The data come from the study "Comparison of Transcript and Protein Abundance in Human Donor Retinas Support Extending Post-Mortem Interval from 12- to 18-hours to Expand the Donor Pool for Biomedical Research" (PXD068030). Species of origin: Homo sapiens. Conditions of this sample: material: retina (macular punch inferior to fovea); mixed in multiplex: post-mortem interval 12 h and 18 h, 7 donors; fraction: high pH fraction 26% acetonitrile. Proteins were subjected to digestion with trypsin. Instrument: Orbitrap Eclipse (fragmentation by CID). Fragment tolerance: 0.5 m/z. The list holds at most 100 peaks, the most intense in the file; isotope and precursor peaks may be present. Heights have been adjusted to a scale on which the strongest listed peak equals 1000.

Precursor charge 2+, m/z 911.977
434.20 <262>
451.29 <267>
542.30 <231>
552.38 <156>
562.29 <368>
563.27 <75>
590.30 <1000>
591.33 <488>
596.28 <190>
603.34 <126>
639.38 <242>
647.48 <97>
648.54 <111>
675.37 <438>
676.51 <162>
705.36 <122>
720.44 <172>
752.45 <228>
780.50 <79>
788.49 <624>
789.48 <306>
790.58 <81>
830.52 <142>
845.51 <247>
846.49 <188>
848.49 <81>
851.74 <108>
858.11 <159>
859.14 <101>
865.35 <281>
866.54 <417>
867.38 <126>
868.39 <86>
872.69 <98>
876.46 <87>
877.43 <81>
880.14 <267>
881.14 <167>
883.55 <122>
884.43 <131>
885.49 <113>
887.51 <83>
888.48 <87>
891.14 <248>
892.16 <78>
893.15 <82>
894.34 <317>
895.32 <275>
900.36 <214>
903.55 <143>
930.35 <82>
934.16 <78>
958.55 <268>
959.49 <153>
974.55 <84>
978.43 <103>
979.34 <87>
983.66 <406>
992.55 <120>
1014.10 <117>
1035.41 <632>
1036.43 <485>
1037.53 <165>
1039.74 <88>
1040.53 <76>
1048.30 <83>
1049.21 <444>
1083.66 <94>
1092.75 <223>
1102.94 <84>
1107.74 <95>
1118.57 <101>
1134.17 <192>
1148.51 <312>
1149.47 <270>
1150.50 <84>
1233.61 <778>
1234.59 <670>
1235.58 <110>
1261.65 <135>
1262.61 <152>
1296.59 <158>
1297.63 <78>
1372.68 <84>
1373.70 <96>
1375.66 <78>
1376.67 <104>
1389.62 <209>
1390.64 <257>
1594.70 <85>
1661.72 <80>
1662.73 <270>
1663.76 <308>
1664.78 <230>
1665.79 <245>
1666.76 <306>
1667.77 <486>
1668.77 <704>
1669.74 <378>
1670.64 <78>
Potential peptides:
* [TMTpro]-EQLLGIC[Carbamidomethyl]DAALC[Carbamidomethyl]R (prob. 0.99)
Modified residues: a TMTpro tag on the N-terminus, carbamidomethylation on C7 and carbamidomethylation on C12; Chemical formula: C70[13C]7H132N20[15N]2O24S2; Monoisotopic mass: 1821.9402 Da; Explained intensity: 41%; Cleavages seen: 9 of 12; Protein: Single-strand selective monofunctional uracil DNA glycosylase (SMUG1, Q53HV7); Organism: Homo sapiens; Neutral mass: 1821.939 Da; Residues whose order the peaks leave open: L11-R13
Annotated peaks:
- b1, 434.20
- b2, 562.29
- b2 isotope, 563.27
- y5, 590.30
- y5 isotope, 591.33
- b3, 675.37
- b3 isotope, 676.51
- y6, 705.36
- b4, 788.49
- b4 isotope, 789.48
- b5, 845.51
- y7, 865.35
- b6, 958.55
- b6 isotope, 959.49
- y8, 978.43
- y9, 1035.41
- y9 isotope, 1036.43
- b7, 1118.57
- y10, 1148.51
- y10 isotope, 1149.47
- b8, 1233.61
- b8 isotope, 1234.59
- y11, 1261.65
- y12-NH3, 1372.68
- b10, 1375.66
- y12, 1389.62